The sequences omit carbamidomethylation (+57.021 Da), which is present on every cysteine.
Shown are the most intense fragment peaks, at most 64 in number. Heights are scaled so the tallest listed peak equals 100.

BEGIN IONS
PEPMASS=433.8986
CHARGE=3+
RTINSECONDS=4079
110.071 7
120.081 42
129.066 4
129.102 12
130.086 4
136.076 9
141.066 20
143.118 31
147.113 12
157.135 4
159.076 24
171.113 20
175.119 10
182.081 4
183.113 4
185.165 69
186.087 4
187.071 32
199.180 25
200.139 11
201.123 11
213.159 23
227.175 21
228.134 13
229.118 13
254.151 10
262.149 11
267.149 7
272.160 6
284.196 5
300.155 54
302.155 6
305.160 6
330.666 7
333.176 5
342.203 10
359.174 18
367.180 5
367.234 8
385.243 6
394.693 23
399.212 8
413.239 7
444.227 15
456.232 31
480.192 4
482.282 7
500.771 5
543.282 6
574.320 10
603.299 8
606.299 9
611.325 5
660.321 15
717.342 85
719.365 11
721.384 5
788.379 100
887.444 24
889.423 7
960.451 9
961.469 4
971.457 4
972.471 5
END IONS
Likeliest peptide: ADLLVAGGFGHSR (almost certain, 99%)
Modified residues: none
Elemental formula: C57H90N18O17
Calculated monoisotopic mass: 1298.6731 Da
Bond coverage: 11 of 12
Neutral mass: 1298.674 Da
Residues the ladder does not order: A1-D2
Peak assignments: 110.071: immonium H, 120.081: immonium F, 129.066: internal-AG, 143.118: internal-VA-CO, 159.076: a2, 171.113: internal-VA, 175.119: y1, 185.165: internal-LV-CO, 186.087: internal-AGG, 187.071: b2, 199.180: internal-LL-CO, 201.123: internal-DL-CO, 213.159: internal-LV, 227.175: internal-LL, 228.134: internal-VAG, 229.118: internal-DL, 262.149: y2, 272.160: a3, 284.196: internal-LVA, 300.155: b3, 302.155: y5++, 330.666: y6++, 342.203: internal-DLL, 359.174: y7++, 385.243: a4, 394.693: y8++, 399.212: y3, 413.239: b4, 444.227: y9++, 456.232: y4, 500.771: y10++, 603.299: y5, 660.321: y6, 717.342: y7, 788.379: y8, 887.444: y9

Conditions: The proteins had been digested by trypsin. Instrument and fragmentation method: Orbitrap Exploris 480, HCD.